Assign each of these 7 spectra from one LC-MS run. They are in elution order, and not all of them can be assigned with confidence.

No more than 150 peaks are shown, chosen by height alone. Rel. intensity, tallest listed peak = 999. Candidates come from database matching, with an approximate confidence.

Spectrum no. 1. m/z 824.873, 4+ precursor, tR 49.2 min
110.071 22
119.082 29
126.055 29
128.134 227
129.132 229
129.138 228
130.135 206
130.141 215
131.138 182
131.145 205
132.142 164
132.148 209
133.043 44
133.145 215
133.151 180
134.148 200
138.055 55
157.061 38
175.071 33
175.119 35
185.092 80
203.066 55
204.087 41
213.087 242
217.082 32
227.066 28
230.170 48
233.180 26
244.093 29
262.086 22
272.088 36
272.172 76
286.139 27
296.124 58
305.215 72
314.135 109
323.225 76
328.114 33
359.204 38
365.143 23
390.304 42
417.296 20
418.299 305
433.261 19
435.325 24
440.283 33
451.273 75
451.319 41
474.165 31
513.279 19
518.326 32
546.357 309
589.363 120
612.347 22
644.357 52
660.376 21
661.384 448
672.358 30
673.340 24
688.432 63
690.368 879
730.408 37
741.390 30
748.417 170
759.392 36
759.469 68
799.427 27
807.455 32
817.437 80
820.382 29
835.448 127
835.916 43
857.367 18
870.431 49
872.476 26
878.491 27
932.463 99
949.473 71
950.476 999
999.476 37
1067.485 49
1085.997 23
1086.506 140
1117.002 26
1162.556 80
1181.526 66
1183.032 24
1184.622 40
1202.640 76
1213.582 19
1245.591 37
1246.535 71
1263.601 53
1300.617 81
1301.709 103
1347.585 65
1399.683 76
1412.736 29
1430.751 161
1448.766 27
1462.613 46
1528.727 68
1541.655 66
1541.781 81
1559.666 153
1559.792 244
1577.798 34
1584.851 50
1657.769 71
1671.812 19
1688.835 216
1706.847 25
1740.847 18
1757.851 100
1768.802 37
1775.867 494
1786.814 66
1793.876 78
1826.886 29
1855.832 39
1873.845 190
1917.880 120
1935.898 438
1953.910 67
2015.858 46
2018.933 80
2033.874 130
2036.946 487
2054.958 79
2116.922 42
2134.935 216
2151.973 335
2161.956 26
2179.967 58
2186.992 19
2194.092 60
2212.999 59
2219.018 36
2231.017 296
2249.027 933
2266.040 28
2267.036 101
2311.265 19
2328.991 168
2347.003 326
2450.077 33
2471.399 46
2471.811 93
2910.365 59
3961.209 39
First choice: (+304.21)-LQDSSDPDTC(+57.02)SEEEVSSRLS(+79.97)PPHSPR (prob. 90%); alternatively (+304.21)-LQDSSDPDTC(+57.02)SEEEVS(+79.97)SRLSPPHSPR (prob. 5%)
Too few site-determining ions to place the modification firmly.
Calculated mass: 3295.4625 Da; Bonds covered: 20 of 25; Stretches of unproven order: P7-D8, S17-L19, P21-H23
Peak assignments, assuming the first: {"110.07": "imm H", "128.13": "reporter ion", "129.13": "reporter ion", "129.14": "reporter ion", "130.14": "reporter ion", "130.14": "reporter ion", "131.14": "reporter ion", "131.15": "reporter ion", "132.14": "reporter ion", "132.15": "reporter ion", "133.04": "imm C(cam)", "133.15": "reporter ion", "133.15": "reporter ion", "134.15": "reporter ion", "157.06": "int. SS-18", "175.07": "int. SS", "175.12": "y1", "185.09": "int. SP", "203.07": "int. DS", "213.09": "int. DP", "217.08": "int. DT", "244.09": "int. QD", "262.09": "int. TC(+57.02)", "272.17": "y2", "296.12": "int. PDT-18", "305.22": "tag ion", "314.14": "int. PDT", "328.11": "int. DPD", "359.20": "y3", "390.30": "a1", "418.30": "b1", "474.17": "int. PDTC(+57.02)", "546.36": "b2", "644.36": "b3-17", "661.38": "b3", "672.36": "y6-18", "673.34": "y6-17", "690.37": "y6", "730.41": "b4-18", "748.42": "b4", "759.39": "y7-98", "807.46": "a5", "817.44": "b5-18", "835.45": "b5", "857.37": "y7", "872.48": "y8-98", "932.46": "b6-18", "950.48": "b6", "1162.56": "b8", "1202.64": "y11-98", "1213.58": "y10", "1245.59": "b9-18", "1263.60": "b9", "1300.62": "y11", "1301.71": "y12-98", "1399.68": "y12", "1430.75": "y13-98", "1528.73": "y13", "1559.79": "y14-98", "1657.77": "y14", "1688.84": "y15-98", "1768.80": "y15-18", "1775.87": "y16-98", "1786.81": "y15", "1855.83": "y16-18", "1873.85": "y16", "1935.90": "y17-98", "2015.86": "y17-18", "2033.87": "y17", "2036.95": "y18-98", "2116.92": "y18-18", "2134.94": "y18", "2151.97": "y19-98", "2249.03": "y20-98", "2328.99": "y20-18", "2347.00": "y20"}

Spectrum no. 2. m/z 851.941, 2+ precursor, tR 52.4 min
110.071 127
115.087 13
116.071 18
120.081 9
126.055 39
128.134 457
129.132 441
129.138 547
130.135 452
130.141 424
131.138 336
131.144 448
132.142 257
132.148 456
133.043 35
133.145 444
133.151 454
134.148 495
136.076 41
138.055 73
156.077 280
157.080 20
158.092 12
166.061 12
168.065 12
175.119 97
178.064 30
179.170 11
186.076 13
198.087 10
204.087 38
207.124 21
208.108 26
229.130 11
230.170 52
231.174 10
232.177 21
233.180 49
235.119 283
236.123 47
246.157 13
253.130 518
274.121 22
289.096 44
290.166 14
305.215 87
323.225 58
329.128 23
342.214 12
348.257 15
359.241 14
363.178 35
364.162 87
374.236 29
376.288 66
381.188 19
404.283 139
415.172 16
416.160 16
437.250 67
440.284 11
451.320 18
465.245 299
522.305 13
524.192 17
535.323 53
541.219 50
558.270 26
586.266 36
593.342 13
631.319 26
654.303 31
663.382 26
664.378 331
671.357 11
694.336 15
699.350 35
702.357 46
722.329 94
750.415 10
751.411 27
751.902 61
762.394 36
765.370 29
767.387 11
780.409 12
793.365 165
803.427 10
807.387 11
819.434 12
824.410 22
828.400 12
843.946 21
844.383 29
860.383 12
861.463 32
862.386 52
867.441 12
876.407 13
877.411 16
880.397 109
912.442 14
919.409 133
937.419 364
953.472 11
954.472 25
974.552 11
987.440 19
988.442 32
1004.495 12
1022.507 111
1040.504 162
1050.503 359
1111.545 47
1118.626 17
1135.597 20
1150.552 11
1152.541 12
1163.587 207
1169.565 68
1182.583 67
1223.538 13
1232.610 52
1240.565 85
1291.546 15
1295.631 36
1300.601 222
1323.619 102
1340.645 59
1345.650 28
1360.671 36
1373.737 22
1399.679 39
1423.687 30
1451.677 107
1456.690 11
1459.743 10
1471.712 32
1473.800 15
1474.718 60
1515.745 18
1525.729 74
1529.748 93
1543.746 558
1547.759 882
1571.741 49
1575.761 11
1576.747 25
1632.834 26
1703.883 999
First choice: (+304.21)-VMQSSSDAAYLAR (prob. 65%)
Peak assignments: {"128.13": "reporter ion", "129.13": "reporter ion", "129.14": "reporter ion", "130.14": "reporter ion", "130.14": "reporter ion", "131.14": "reporter ion", "131.14": "reporter ion", "132.14": "reporter ion", "132.15": "reporter ion", "133.15": "reporter ion", "133.15": "reporter ion", "134.15": "reporter ion", "136.08": "imm Y", "158.09": "y1-17", "175.12": "y1", "229.13": "y2-17", "246.16": "y2", "305.22": "tag ion", "342.21": "y3-17", "359.24": "y3", "376.29": "a1", "404.28": "b1", "522.31": "y4", "535.32": "b2", "593.34": "y5", "663.38": "b3", "664.38": "y6", "750.42": "b4", "819.43": "b5-18", "953.47": "y9", "1040.50": "y10", "1150.55": "y11-18"}

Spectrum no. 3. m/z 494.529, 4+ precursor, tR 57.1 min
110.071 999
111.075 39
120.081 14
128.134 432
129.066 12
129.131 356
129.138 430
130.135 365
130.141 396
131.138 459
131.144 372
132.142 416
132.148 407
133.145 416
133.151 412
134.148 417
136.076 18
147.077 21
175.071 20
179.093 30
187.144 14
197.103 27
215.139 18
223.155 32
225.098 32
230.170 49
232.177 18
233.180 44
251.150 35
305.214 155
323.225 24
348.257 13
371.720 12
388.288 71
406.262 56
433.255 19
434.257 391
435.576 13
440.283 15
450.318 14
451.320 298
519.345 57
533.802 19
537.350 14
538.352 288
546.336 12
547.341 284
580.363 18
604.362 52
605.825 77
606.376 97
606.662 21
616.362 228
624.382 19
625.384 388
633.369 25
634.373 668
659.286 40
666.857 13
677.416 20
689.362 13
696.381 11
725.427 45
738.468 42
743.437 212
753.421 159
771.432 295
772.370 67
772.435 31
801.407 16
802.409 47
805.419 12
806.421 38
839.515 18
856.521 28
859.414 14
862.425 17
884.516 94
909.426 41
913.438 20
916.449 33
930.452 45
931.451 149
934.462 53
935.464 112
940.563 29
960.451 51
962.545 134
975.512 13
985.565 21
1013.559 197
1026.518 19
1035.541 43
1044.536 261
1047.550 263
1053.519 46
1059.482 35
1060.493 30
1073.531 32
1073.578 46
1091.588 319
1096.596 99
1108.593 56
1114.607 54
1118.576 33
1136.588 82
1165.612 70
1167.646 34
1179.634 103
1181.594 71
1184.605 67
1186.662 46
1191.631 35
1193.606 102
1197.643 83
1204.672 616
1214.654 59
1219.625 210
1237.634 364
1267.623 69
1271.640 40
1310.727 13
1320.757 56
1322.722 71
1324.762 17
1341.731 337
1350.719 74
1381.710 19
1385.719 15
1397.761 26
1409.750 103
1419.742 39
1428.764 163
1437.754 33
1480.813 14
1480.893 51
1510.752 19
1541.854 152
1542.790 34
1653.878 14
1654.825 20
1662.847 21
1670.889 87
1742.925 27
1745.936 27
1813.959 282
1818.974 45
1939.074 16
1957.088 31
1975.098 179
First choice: (+304.21)-ELSHLETTISSK(+304.21) with a sodium ion in place of a proton (+21.982 Da); the site is not settled (prob. 90%)
Peak assignments: {"110.07": "imm H", "111.08": "imm H isotope", "128.13": "reporter ion", "129.13": "reporter ion", "129.14": "reporter ion", "130.14": "reporter ion", "130.14": "reporter ion", "131.14": "reporter ion", "131.14": "reporter ion", "132.14": "reporter ion", "132.15": "reporter ion", "133.15": "reporter ion", "133.15": "reporter ion", "134.15": "reporter ion", "147.08": "int. SS-28", "175.07": "int. SS", "187.14": "int. TI-28", "197.10": "int. SH-28", "215.14": "int. TI", "223.16": "int. HL-28", "225.10": "int. SH", "251.15": "int. HL", "305.21": "tag ion", "406.26": "a1", "434.26": "b1", "451.32": "y1", "519.35": "a2", "538.35": "y2", "547.34": "b2", "606.38": "a3", "616.36": "b3-18", "625.38": "y3", "634.37": "b3", "666.86": "b9-18^2", "738.47": "y4", "743.44": "a4", "753.42": "b4-18", "771.43": "b4", "772.44": "b4 isotope", "839.52": "y5", "856.52": "a5", "884.52": "b5", "940.56": "y6", "1035.54": "b6", "1073.58": "y7-18", "1091.59": "y7", "1108.59": "a7", "1118.58": "b7-18", "1136.59": "b7", "1186.66": "y8-18", "1204.67": "y8", "1219.63": "b8-18", "1237.63": "b8", "1322.72": "a9", "1341.73": "y9", "1350.72": "b9", "1409.75": "a10", "1419.74": "b10-18", "1428.76": "y10", "1437.75": "b10", "1541.85": "y11", "1975.10": "p"}

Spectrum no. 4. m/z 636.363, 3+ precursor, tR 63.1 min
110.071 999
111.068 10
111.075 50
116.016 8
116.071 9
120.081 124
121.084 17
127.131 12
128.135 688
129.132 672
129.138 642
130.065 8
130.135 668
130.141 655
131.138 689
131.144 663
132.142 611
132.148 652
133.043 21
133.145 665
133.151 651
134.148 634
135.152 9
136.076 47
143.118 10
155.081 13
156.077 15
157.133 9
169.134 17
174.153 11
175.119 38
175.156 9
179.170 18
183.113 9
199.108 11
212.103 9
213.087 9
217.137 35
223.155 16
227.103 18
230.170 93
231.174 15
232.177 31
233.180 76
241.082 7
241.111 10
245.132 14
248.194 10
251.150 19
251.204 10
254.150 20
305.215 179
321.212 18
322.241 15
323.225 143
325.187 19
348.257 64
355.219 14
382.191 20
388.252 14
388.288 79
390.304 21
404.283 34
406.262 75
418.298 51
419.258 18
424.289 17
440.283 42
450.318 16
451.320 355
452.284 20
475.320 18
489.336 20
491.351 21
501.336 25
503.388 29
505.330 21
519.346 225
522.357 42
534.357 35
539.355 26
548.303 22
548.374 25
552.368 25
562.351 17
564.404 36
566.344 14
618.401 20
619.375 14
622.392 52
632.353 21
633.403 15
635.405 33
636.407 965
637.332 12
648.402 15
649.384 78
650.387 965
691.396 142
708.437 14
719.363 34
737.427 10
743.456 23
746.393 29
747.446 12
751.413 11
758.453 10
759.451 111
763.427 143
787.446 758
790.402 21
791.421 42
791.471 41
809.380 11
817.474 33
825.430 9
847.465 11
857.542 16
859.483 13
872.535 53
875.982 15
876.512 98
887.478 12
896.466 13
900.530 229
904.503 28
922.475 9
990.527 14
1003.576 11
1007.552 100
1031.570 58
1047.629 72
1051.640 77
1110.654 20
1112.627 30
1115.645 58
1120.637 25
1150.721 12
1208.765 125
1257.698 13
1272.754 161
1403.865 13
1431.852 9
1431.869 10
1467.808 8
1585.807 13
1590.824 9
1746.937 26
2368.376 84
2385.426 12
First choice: (+304.21)-TIMHLMINN(-17.03)TK(+304.21) (prob. 55%); alternatively (+304.21)-TIMHLMIN(-17.03)NTK(+304.21) (prob. 20%)
Too few site-determining ions to place the modification firmly.
Peak assignments, assuming the first: {"110.07": "imm H", "111.08": "imm H isotope", "127.13": "reporter ion", "128.14": "reporter ion", "129.13": "reporter ion", "129.14": "reporter ion", "130.14": "reporter ion", "130.14": "reporter ion", "131.14": "reporter ion", "131.14": "reporter ion", "132.14": "reporter ion", "132.15": "reporter ion", "133.15": "reporter ion", "133.15": "reporter ion", "134.15": "reporter ion", "135.15": "reporter ion", "217.14": "int. IM-28", "223.16": "int. HL-28", "245.13": "int. IM", "251.15": "int. HL", "305.22": "tag ion", "382.19": "int. IMH", "406.26": "b1", "451.32": "y1", "491.35": "a2", "501.34": "b2-18", "519.35": "b2", "534.36": "y2-18", "552.37": "y2", "622.39": "a3", "632.35": "y3-17", "649.38": "y3", "650.39": "b3", "751.41": "y10^2", "759.45": "a4", "763.43": "y4", "787.45": "b4", "859.48": "y5-17", "872.54": "a5", "876.51": "y5", "900.53": "b5", "990.53": "y6-17", "1003.58": "a6", "1007.55": "y6", "1031.57": "b6", "1120.64": "y7", "1257.70": "y8"}

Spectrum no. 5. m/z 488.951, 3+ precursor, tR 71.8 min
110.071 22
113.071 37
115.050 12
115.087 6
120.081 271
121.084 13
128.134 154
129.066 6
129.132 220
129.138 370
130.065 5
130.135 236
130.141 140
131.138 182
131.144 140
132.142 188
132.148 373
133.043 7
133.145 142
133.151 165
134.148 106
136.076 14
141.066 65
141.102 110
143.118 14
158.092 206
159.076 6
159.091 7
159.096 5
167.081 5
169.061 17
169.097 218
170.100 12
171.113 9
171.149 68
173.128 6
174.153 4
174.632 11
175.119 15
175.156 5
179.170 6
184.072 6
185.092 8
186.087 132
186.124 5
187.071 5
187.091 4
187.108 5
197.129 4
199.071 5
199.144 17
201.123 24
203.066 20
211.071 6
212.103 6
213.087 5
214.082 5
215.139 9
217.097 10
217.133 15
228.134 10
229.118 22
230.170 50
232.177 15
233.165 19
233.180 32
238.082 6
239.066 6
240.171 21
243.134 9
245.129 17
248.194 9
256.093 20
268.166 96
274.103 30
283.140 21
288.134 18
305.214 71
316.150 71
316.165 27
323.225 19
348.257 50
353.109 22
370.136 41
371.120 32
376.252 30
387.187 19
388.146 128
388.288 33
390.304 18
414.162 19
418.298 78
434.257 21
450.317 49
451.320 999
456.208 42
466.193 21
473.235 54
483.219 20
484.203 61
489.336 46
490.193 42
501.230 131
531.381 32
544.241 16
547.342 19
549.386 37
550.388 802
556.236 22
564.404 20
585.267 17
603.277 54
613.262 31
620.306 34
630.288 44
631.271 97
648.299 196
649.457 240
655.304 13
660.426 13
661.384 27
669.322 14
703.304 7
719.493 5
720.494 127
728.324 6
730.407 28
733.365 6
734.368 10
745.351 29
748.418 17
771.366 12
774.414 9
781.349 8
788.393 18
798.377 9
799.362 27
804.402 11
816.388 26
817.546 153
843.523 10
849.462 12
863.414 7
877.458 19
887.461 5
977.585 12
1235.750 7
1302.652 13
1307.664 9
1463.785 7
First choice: NASDLFPAVVK(+304.21) (prob. 99%)
Calculated mass: 1463.8309 Da; Bonds covered: 8 of 10; Stretches of unproven order: N1-A2, S3-D4
Peak assignments: {"120.08": "imm F", "121.08": "imm F isotope", "128.13": "reporter ion", "129.13": "reporter ion", "129.14": "reporter ion", "130.14": "reporter ion", "130.14": "reporter ion", "131.14": "reporter ion", "131.14": "reporter ion", "132.14": "reporter ion", "132.15": "reporter ion", "133.15": "reporter ion", "133.15": "reporter ion", "134.15": "reporter ion", "141.07": "int. AS-18", "141.10": "int. PA-28", "143.12": "int. AV-28", "158.09": "a2", "159.08": "int. AS", "159.10": "a2 isotope", "169.06": "b2-17", "169.10": "int. PA", "170.10": "int. PA isotope", "171.11": "int. AV", "171.15": "int. VV-28", "186.09": "b2", "187.09": "b2 isotope", "199.14": "int. VV", "201.12": "int. DL-28", "203.07": "int. SD", "217.13": "int. FP-28", "229.12": "int. DL", "245.13": "int. FP", "256.09": "b3-17", "268.17": "int. PAV", "274.10": "int. ASD", "305.21": "tag ion", "316.15": "int. SDL", "316.17": "int. FPA", "370.14": "b4-18", "371.12": "b4-17", "387.19": "int. ASDL", "388.15": "b4", "451.32": "y1", "473.24": "a5", "483.22": "b5-18", "484.20": "b5-17", "501.23": "b5", "550.39": "y2", "620.31": "a6", "630.29": "b6-18", "631.27": "b6-17", "648.30": "b6", "649.46": "y3", "720.49": "y4", "728.32": "b7-17", "745.35": "b7", "788.39": "a8", "798.38": "b8-18", "799.36": "b8-17", "816.39": "b8", "817.55": "y5"}

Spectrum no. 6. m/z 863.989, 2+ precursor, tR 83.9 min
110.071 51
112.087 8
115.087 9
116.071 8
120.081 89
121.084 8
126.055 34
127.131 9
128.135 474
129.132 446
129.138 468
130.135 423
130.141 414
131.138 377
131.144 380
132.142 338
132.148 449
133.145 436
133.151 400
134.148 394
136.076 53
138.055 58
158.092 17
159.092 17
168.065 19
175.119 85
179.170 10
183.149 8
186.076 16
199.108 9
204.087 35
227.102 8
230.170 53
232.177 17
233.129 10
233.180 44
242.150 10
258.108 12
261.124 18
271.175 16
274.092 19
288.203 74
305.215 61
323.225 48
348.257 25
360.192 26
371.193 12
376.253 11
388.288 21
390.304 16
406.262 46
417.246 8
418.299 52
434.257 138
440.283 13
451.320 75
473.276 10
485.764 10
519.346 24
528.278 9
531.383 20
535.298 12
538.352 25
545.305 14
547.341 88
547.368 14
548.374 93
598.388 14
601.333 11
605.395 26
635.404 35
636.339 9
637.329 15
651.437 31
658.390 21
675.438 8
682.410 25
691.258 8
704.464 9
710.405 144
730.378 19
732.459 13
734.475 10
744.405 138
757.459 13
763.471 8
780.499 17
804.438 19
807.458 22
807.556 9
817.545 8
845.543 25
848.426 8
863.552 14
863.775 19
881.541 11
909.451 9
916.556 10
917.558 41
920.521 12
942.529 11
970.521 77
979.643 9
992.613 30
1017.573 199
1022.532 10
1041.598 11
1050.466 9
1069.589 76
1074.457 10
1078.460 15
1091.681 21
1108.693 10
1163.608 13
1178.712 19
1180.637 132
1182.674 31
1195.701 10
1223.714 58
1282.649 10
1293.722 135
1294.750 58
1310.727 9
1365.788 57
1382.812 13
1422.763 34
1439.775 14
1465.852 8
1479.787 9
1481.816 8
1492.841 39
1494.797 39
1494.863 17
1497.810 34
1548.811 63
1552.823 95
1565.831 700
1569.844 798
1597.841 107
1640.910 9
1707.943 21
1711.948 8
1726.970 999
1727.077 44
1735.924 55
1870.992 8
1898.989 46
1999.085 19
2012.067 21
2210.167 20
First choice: (+304.21)-EIYPYVIQELR (prob. 99%)
Calculated mass: 1725.9626 Da; Bonds covered: 10 of 10; Stretches of unproven order: none
Peak assignments: {"112.09": "imm R-17", "127.13": "reporter ion", "128.14": "reporter ion", "129.13": "reporter ion", "129.14": "reporter ion", "130.14": "reporter ion", "130.14": "reporter ion", "131.14": "reporter ion", "131.14": "reporter ion", "132.14": "reporter ion", "132.15": "reporter ion", "133.15": "reporter ion", "133.15": "reporter ion", "134.15": "reporter ion", "136.08": "imm Y", "158.09": "y1-17", "175.12": "y1", "271.18": "y2-17", "288.20": "y2", "305.22": "tag ion", "360.19": "int. PYV", "371.19": "int. IQE", "406.26": "a1", "417.25": "y3", "434.26": "b1", "473.28": "int. PYVI", "519.35": "a2", "528.28": "y4-17", "545.31": "y4", "547.34": "b2", "601.33": "int. PYVIQ", "658.39": "y5", "682.41": "a3", "710.41": "b3", "730.38": "int. PYVIQE", "757.46": "y6", "807.46": "b4", "920.52": "y7", "942.53": "a5", "970.52": "b5", "1017.57": "y8", "1041.60": "a6", "1069.59": "b6", "1163.61": "y9-17", "1180.64": "y9", "1182.67": "b7", "1293.72": "y10", "1310.73": "b8", "1439.78": "b9", "1726.97": "p"}

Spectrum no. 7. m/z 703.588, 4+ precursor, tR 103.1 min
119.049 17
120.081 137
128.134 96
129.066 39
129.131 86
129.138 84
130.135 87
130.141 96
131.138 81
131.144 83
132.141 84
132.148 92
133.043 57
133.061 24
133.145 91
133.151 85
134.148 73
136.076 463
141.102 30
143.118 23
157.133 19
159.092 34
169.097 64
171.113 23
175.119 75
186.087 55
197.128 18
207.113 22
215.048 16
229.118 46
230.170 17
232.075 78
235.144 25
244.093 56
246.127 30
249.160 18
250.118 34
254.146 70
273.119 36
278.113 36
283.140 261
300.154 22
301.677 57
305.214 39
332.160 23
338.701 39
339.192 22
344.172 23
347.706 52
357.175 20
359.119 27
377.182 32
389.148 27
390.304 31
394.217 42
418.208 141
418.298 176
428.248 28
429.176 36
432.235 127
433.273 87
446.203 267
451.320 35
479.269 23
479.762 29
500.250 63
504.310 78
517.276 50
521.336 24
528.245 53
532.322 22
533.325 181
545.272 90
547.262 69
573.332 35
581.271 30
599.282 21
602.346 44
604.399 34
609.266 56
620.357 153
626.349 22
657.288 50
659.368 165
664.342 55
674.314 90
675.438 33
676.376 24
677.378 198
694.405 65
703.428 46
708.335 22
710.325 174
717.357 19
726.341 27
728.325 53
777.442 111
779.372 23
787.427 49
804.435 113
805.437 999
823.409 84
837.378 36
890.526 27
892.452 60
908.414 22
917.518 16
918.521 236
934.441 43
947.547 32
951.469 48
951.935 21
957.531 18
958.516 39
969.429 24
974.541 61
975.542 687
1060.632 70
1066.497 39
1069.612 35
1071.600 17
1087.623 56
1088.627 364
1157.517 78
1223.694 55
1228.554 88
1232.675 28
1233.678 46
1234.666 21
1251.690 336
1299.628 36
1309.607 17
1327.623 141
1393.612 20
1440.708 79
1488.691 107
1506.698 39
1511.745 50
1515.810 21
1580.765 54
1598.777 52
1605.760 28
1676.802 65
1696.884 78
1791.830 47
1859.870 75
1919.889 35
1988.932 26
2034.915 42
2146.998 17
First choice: (+304.21)-QAC(+57.02)LDQDAVIASFDQLYDAWR, carrying a sodium ion in place of a proton (+21.982 Da) at an undetermined site (prob. 90%)
Peak assignments: {"120.08": "imm F", "128.13": "reporter ion", "129.13": "reporter ion", "129.14": "reporter ion", "130.14": "reporter ion", "130.14": "reporter ion", "131.14": "reporter ion", "131.14": "reporter ion", "132.14": "reporter ion", "132.15": "reporter ion", "133.04": "imm C(cam)", "133.15": "reporter ion", "133.15": "reporter ion", "134.15": "reporter ion", "136.08": "imm Y", "159.09": "imm W", "175.12": "y1", "305.21": "tag ion", "344.17": "y2-17", "357.18": "int. LDQ", "389.15": "int. C(+57.02)LD", "432.24": "y3", "433.27": "b1", "504.31": "b2", "547.26": "y4", "664.34": "b3", "710.33": "y5", "823.41": "y6", "892.45": "b5", "934.44": "y7-17", "951.47": "y7", "951.94": "y16-17^2", "1066.50": "y8", "1157.52": "b7", "1228.55": "b8", "1299.63": "a9", "1309.61": "b9-18", "1327.62": "b9", "1440.71": "b10", "1511.75": "b11", "1580.77": "b12-18", "1598.78": "b12", "1791.83": "y15", "1919.89": "y16", "1988.93": "b15", "2034.92": "y17"}

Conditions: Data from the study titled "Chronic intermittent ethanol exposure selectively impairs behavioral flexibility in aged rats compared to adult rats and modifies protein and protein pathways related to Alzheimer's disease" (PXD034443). In terms of species, the sample is from Rattus norvegicus. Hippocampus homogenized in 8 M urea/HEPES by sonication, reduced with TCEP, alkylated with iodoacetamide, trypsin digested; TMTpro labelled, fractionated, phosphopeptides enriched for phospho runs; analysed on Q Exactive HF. The sample: material: hippocampus; time: aged (70 weeks old at start); tmt mix: ethanol gavage and water gavage rats; fraction: 1. Digestion protease: trypsin. Spectra were acquired on Q Exactive HF.